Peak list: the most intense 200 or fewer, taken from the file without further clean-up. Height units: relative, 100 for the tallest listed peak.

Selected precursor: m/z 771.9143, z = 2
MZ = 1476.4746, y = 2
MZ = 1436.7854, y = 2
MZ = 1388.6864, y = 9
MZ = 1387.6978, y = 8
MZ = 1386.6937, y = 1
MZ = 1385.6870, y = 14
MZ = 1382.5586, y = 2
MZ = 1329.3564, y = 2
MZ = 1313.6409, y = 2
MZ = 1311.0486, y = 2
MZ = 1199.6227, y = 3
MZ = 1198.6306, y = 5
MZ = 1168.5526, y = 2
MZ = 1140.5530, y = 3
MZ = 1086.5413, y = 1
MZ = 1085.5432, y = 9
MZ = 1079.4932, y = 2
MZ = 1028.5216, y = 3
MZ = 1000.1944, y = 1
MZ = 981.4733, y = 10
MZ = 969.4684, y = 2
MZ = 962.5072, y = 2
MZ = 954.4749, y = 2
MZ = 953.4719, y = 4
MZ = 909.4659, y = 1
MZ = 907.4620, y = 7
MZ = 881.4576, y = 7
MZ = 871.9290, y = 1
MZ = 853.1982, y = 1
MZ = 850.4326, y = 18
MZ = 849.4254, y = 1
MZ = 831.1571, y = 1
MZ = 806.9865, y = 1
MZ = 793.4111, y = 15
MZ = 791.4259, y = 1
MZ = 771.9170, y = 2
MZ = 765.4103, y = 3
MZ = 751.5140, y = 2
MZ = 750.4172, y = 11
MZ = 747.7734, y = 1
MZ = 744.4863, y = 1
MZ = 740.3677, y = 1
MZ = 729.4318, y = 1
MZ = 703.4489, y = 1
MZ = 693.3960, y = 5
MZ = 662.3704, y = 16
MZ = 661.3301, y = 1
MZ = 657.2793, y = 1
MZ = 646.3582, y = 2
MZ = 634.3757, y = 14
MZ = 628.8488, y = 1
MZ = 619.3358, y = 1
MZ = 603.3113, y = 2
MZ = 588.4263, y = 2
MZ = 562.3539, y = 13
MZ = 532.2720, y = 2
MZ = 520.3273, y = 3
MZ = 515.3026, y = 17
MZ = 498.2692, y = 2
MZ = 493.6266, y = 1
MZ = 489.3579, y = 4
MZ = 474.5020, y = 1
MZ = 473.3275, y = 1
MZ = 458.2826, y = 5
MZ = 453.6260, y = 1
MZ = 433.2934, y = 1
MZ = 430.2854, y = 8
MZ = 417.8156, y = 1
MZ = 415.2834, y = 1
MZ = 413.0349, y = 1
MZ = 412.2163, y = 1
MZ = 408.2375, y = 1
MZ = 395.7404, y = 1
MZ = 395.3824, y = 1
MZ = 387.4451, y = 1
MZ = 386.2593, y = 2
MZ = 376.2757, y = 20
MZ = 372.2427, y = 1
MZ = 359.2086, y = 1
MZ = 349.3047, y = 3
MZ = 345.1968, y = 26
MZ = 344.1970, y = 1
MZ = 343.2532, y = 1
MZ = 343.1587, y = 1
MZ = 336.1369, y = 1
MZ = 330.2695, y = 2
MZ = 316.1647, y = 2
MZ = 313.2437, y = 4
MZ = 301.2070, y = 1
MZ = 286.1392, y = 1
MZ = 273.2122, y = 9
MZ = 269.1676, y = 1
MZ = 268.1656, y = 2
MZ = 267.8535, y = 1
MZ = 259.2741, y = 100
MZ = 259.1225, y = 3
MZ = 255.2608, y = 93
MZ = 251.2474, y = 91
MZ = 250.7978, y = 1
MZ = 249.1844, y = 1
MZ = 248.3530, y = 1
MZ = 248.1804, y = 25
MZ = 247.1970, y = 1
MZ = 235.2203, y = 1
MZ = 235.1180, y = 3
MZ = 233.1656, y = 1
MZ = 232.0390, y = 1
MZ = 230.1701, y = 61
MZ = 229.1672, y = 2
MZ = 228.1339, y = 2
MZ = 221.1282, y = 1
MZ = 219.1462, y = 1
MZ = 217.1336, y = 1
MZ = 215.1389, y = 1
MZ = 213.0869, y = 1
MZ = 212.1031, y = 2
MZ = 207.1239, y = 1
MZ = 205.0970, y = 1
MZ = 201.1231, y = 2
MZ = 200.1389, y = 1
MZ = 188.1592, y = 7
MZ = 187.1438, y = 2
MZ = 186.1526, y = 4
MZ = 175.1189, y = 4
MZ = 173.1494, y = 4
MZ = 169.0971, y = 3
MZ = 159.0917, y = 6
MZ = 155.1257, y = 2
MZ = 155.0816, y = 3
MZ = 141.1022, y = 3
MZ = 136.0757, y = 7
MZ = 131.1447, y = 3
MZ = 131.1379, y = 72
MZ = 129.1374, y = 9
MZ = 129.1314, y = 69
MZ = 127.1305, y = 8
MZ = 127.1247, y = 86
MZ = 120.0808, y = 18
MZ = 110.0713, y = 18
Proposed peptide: (+229.16)-DLGFMGMWK(+229.16)
Probability correct: 99%
Elemental formula: C66[13C]8H113N13[15N]2O16S2
Precursor mass error: +0.0 ppm
Matched intensity: 50%
Bonds covered: 8 of 8
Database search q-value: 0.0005
Measured neutral mass: 1541.814 Da
Order taken from the database: none
Fragment matches: [(127.1247, "reporter ion"), (131.1379, "reporter ion"), (129.1314, "reporter ion"), (230.1701, "intact tag"), (345.1968, "b1"), (376.2757, "y1"), (850.4326, "b6"), (120.0808, "imm. F"), (515.3026, "b3"), (662.3704, "b4"), (793.4111, "b5"), (634.3757, "a4"), (562.3539, "y2"), (750.4172, "y4"), (981.4733, "b7"), (1085.5432, "y7"), (129.1374, "reporter ion"), (430.2854, "a2"), (127.1305, "reporter ion"), (881.4576, "y5"), (159.0917, "imm. W"), (693.3960, "y3"), (1198.6306, "y8"), (458.2826, "b2"), (953.4719, "a7"), (1028.5216, "y6"), (131.1447, "reporter ion"), (954.4749, "a7+i"), (771.9170, "precursor(2+)"), (336.1369, "internal GFM"), (1086.5413, "y7+i")]

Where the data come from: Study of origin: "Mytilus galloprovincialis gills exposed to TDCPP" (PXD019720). In terms of species, the sample is from Mytilus galloprovincialis. Digestion of the proteins employed trypsin. Mass spectrometer used: LTQ Orbitrap Elite.